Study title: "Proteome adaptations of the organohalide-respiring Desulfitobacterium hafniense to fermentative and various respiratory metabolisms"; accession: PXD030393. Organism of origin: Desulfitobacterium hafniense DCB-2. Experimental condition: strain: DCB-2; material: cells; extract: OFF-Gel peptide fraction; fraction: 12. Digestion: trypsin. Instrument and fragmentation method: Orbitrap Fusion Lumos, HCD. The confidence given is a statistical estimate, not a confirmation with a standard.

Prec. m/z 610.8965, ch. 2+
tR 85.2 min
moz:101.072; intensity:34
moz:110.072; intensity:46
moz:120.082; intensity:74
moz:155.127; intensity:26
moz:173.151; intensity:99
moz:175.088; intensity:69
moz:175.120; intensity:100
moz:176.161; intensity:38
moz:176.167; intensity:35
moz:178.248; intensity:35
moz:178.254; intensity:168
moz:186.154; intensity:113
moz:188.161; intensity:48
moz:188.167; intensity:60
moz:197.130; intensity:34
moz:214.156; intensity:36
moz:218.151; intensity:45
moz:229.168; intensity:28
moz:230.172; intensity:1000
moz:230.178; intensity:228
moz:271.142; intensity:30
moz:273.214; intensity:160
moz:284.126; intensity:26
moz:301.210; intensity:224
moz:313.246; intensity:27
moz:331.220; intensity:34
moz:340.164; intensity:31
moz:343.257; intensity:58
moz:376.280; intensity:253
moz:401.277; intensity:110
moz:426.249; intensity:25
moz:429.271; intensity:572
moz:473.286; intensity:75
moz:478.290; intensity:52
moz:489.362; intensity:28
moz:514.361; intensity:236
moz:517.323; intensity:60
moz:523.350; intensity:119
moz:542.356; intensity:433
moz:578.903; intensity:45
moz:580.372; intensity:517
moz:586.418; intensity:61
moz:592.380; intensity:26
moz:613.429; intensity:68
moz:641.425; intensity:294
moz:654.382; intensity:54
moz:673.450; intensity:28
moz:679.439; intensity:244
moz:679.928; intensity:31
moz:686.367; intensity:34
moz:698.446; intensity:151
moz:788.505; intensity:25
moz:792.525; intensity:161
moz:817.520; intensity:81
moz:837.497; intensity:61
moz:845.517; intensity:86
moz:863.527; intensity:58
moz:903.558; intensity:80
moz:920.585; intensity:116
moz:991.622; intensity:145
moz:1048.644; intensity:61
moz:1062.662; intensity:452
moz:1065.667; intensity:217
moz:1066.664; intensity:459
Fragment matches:
mz,ion
376.280,y1 +K[TMT6plex]
523.350,y2 +F
580.372,y3 +G
679.439,y4 +V
792.525,y5 +L
920.585,y6 +Q
301.210,b1 +[TMT6plex]-A
429.271,b2 +Q
542.356,b3 +L
641.425,b4 +V
698.446,b5 +G
845.517,b6 +F
903.558,y6-NH3
273.214,a1
401.277,a2
514.361,a3
613.429,a4
817.520,a6
101.072,imm(Q)
120.082,imm(F)
230.172,whole tag
Proposed peptides:
* [TMT6plex]-AQLVGFK[TMT6plex] 99%
Chemical formula: C52[13C]8H99N11[15N]2O13; Calculated monoisotopic mass: 1219.7694 Da; Precursor mass error: +7.4 ppm; Share of listed intensity explained: 60%; Protein: Major facilitator superfamily MFS_1 (Dhaf_0704, B8FVY2); Stretches of unproven order: none